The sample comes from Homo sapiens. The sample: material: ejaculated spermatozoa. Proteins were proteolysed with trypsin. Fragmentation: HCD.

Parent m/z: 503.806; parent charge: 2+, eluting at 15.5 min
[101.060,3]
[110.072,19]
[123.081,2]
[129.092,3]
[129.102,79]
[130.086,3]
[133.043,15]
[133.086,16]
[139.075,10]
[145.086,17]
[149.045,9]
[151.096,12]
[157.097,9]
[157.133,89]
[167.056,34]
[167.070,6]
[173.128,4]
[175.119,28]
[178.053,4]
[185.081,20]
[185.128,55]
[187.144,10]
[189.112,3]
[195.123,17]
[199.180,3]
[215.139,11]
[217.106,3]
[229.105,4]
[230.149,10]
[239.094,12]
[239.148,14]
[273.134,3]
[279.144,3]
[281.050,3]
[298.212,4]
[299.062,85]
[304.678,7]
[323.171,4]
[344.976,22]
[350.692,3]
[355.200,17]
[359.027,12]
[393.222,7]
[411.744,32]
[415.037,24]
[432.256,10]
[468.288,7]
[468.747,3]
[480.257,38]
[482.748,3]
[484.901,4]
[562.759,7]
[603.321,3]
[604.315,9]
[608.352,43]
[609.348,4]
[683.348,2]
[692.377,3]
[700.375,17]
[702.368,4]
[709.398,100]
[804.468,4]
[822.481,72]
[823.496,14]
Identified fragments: 157.133 [a2+], 175.119 [y1+], 185.128 [b2+], 187.144 [int. IT-CO], 215.139 [int. IT], 230.149 [int. TK], 298.212 [b3+], 304.678 [y5++], 355.200 [y6++], 393.222 [y3+], 411.744 [y7++], 468.288 [y8++], 480.257 [y4+], 608.352 [y5+], 692.377 [y6-NH3+], 709.398 [y6+], 804.468 [y7-H2O+], 822.481 [y7+]
Best candidate: AIITKSFAR
Conf.: high
Other contenders: nothing close
Elemental formula: C46H79N13O12; Monoisotopic mass: 1005.5971 Da; Intensity explained: 49%; Protein match: Aconitate hydratase, mitochondrial (ACO2, Q99798); Residues: 685-693; Measured neutral mass: 1005.597 Da; Order not shown by the fragments: F7-A8